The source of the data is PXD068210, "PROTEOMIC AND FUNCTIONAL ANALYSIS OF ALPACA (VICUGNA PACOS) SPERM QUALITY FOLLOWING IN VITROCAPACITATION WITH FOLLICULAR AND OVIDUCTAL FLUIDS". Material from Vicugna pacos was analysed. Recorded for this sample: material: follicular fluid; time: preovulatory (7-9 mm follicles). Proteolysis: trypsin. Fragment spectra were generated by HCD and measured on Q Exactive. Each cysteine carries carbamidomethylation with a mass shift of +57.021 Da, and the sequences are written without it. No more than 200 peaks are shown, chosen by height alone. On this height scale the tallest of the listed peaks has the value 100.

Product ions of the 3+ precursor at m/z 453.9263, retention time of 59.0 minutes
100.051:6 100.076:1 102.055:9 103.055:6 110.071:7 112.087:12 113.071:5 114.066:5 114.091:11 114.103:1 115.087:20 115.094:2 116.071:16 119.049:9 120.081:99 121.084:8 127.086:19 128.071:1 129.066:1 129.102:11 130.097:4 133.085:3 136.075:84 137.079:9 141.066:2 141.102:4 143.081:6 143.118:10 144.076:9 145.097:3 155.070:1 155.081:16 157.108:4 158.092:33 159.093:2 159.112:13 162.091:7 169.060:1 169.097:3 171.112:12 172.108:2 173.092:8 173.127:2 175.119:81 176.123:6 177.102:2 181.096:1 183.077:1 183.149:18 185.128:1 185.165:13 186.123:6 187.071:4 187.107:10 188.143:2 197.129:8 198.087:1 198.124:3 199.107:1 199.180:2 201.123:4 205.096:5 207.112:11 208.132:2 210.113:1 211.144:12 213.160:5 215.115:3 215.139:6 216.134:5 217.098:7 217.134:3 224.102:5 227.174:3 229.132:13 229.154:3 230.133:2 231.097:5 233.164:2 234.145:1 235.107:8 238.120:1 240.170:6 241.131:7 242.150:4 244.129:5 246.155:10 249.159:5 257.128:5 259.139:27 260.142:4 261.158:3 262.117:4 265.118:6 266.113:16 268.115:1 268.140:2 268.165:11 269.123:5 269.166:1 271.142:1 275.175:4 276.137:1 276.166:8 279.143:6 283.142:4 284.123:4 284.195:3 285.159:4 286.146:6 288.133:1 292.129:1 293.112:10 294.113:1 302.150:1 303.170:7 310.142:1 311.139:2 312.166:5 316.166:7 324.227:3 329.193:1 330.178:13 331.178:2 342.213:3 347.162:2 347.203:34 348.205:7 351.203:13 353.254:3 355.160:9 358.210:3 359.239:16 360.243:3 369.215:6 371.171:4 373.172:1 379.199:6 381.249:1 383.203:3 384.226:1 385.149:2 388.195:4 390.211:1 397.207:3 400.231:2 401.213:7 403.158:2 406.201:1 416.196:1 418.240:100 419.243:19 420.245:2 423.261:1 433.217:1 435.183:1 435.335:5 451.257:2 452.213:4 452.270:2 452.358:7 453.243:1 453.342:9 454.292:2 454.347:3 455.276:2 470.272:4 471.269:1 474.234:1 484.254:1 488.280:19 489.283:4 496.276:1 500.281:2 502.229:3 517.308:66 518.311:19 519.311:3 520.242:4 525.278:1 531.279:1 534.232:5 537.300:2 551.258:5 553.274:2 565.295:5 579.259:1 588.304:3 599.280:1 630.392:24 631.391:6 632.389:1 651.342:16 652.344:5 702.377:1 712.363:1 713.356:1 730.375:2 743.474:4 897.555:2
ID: FSVEGPLLVAATR (prob. 0.99)
PTMs: none | Chemical formula: C62H102N16O18 | Mass error: +0.9 ppm | Share of listed intensity explained: 59% | Backbone bonds with an ion: 10 of 12 | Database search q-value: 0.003 | Source protein: Albumin (ALB, A0A6I9IHM8) | Organism: Vicugna pacos | Residues whose order the peaks leave open: F1-S2, V3-E4
Annotation:
* 418.240 = y4
* 120.081 = immonium F
* 175.119 = y1
* 517.308 = y5
* 347.203 = y3
* 158.092 = y1-NH3
* 259.139 = y2-NH3
* 630.392 = y6
* 115.087 = int. AA-CO
* 127.086 = int. GP-CO
* 419.243 = y4 isotope
* 518.311 = y5 isotope
* 183.149 = int. PL-CO
* 155.081 = int. GP
* 266.113 = int. EGP-H2O
* 159.112 = int. SV-CO
* 185.165 = int. LV-CO
* 330.178 = y3-NH3
* 211.144 = int. PL
* 112.087 = immonium R-NH3
* 171.112 = int. VA
* 207.112 = a2
* 268.165 = int. GPL
* 187.107 = int. SV
* 143.118 = int. VA-CO
* 102.055 = immonium E
* 121.084 = immonium F isotope
* 276.166 = y2
* 173.092 = int. AT
* 235.107 = b2
* 217.098 = b2-H2O
* 316.166 = b3-H2O
* 401.213 = y4-NH3
* 348.205 = y3 isotope
* 631.391 = y6 isotope
* 176.123 = y1 isotope
* 143.081 = int. AA
* 244.129 = int. AAT
* 213.160 = int. LV
* 187.071 = int. EG
* 284.123 = int. EGP
* 242.150 = int. VAA
* 520.242 = b5
* 157.108 = y1-H2O
* 743.474 = y7
* 260.142 = y2-NH3 isotope
* 324.227 = int. PLL
* 502.229 = b5-H2O
* 145.097 = int. AT-CO
* 397.207 = int. EGPL
* 519.311 = y5 2nd isotope
* 169.097 = int. SV-H2O
* 284.195 = int. LVA
* 227.174 = int. LL
* 400.231 = y4-H2O
* 331.178 = y3-NH3 isotope
* 420.245 = y4 2nd isotope
* 500.281 = y5-NH3
* 897.555 = y9
* 159.093 = y1-NH3 isotope
* 199.180 = int. LL-CO
* 730.375 = b7
* 712.363 = b7-H2O
* 381.249 = int. GPLL
* 599.280 = b6-H2O
* 329.193 = y3-H2O
* 373.172 = int. SVEG
* 169.060 = int. EG-H2O
* 632.389 = y6 2nd isotope
* 269.166 = int. GPL isotope
* 702.377 = a7